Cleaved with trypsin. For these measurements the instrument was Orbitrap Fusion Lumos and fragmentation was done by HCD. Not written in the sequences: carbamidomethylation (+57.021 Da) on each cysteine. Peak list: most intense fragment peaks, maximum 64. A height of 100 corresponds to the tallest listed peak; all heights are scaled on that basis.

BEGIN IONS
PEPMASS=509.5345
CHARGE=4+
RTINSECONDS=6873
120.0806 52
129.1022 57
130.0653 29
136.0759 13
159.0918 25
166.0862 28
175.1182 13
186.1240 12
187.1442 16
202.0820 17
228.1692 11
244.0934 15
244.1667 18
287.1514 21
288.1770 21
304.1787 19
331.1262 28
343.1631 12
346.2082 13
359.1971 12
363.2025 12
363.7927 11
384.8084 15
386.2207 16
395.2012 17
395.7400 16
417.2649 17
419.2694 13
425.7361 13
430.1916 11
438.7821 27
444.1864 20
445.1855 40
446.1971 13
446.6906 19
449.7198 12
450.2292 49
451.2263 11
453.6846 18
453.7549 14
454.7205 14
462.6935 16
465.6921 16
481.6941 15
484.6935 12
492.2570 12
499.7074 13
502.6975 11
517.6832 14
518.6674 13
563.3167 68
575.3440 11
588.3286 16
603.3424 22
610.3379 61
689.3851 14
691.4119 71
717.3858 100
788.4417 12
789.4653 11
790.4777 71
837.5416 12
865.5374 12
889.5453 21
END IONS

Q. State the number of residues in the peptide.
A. 17 amino acid residues.

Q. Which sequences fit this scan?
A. FRLWNVSNEVVKLSTSR (99%)

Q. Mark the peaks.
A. 120.0806 [Imm-F], 159.0918 [Imm-W], 175.1182 [y1], 202.0820 [internal-SN], 228.1692 [internal-VK], 244.0934 [internal-NE], 287.1514 [b2-NH3], 304.1787 [b2], 331.1262 [internal-SNE], 343.1631 [internal-NEV], 346.2082 [y6 2+], 359.1971 [b5 2+], 363.2025 [y3], 395.7400 [y7 2+], 417.2649 [b3], 430.1916 [internal-VSNE], 450.2292 [y4], 563.3167 [y5], 575.3440 [a4], 603.3424 [b4], 610.3379 [y11 2+], 691.4119 [y6], 717.3858 [b5], 790.4777 [y7], 889.5453 [y8]

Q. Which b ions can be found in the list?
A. b2, b3, b4 and b5.

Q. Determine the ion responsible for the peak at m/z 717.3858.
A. It is b5 at m/z 717.3858: the first 5 residues (FRLWN), charge 1+.